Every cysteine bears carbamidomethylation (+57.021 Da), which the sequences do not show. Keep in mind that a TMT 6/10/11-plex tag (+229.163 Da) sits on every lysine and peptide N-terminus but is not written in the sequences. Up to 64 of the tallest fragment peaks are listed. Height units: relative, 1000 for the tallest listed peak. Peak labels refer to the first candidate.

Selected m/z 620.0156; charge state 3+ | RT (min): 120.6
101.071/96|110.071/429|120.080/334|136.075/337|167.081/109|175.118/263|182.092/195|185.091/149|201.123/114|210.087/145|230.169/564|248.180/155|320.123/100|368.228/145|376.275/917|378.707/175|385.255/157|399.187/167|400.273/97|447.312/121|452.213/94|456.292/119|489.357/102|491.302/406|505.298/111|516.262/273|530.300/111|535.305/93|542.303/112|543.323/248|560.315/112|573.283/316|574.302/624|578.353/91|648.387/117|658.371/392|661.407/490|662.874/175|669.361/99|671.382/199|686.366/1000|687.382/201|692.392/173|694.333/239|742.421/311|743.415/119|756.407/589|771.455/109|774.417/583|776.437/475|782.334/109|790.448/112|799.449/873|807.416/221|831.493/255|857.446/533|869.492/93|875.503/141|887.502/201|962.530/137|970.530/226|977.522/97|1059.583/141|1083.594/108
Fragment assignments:
686.366 b(5)
376.275 y(1)
799.449 b(6)
230.169 tag ion
661.407 y(4)
776.437 y(5)
491.302 y(2)
658.371 a(5)
573.283 b(4)
516.262 b(3)
399.187 internal PSVD
1059.583 y(8)
875.503 y(6)
962.530 y(7)
530.300 y(8)++
771.455 a(6)
Possible peptides:
1) GNDGLLPSVDGIDK (0.99)
Modifications: only the fixed ones
Elemental formula: C75[13C]8H138N18[15N]2O27
Cleavages seen: 10 of 13
Protein: Cordon-bleu ubiquitin-like domain-containing protein (COBLL1, A0ABI7ZK83)
Location: 813-826
Species: Felis catus
Precursor neutral mass: 1857.025 Da

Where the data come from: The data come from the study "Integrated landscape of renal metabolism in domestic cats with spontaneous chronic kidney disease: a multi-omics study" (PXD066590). The sample under study is from Felis catus. The sample: material: kidney cortex. The proteins were cleaved with trypsin. Instrument = Orbitrap Fusion Lumos.